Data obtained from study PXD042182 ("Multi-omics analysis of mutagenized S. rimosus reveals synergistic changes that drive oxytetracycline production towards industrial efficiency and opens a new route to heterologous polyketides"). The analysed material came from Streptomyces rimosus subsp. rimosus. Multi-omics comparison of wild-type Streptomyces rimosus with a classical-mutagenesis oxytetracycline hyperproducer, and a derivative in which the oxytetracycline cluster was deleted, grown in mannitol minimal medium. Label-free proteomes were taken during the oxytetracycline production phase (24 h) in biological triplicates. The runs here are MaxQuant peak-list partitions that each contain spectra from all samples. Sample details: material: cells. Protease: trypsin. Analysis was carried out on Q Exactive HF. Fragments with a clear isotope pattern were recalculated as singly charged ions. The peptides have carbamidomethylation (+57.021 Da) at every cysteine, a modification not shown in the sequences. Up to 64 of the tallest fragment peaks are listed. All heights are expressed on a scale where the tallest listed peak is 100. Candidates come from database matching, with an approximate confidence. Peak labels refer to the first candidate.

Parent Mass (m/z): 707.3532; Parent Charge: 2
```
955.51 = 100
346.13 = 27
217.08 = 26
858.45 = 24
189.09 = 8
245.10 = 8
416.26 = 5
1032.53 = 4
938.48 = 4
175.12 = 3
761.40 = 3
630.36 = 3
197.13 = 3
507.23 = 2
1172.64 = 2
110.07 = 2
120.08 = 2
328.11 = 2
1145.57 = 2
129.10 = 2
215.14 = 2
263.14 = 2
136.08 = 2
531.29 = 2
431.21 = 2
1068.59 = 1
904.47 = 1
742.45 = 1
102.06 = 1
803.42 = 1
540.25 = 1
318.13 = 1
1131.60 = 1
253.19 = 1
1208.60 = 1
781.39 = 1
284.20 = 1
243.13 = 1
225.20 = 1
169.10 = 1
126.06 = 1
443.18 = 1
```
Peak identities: 175.12 is y1, 416.26 is y3, 531.29 is y4, 630.36 is y5, 761.40 is y6, 858.45 is y7, 955.51 is y8, 1068.59 is y9, 217.08 is b2, 346.13 is b3, 938.48 is y8-NH3, 328.11 is b3-H2O, 189.09 is a2, 318.13 is a3, 215.14 is int EI-CO, 243.13 is int EI, 540.25 is int PPMVD, 102.06 is immonium E
Hits: {"SEEIPPMVDQIR": "99%"}
PTMs: none; Elemental formula: C60H100N16O21S; Calculated mass: 1412.6970 Da; Mass error: -3.6 ppm; Matched intensity: 82%; Protein match: Gamma-aminobutyraldehyde dehydrogenase (prr2, A0ABY3Z2F9); Position in protein: 104-115; Precursor neutral mass: 1412.692 Da